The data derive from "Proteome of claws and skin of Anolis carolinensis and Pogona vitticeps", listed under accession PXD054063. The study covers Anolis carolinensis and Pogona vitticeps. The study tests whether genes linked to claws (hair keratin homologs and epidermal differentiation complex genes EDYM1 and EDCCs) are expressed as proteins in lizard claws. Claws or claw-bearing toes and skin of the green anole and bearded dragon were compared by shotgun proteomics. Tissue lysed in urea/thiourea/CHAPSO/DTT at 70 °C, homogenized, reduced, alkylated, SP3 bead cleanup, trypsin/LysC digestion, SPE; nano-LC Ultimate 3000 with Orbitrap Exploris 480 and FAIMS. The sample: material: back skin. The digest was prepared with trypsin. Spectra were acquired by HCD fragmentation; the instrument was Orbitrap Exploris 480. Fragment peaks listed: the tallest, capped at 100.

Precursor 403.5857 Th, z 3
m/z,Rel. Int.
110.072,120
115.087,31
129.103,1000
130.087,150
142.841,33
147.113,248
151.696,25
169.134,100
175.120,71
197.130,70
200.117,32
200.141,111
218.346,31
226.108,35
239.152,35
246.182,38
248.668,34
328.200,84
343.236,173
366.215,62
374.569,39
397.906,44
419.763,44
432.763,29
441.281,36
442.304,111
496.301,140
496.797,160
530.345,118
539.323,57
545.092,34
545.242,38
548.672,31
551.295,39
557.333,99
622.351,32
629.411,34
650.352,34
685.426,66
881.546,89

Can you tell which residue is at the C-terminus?
It is lysine (K).

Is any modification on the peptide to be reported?
Nope.

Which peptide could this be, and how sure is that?
AKQPVKDVPVK [99%]

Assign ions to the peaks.
147.113: y1 | 246.182: y2 | 343.236: y3 | 442.304: y4 | 557.333: y5 | 685.426: y6 | 881.546: y8 | 441.281: y8^2+ | 200.141: b2 | 328.200: b3 | 129.103: y1-H2O | 130.087: y1-NH3 | 539.323: y5-H2O | 432.763: y8-NH3^2+ | 496.301: y9-H2O^2+ | 496.797: y9-NH3^2+ | 397.906: precursor-NH3^3+ | 169.134: internal PV-CO | 197.130: internal PV

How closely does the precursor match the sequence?
The error is +5.3 ppm, given a calculated m/z of 403.5836.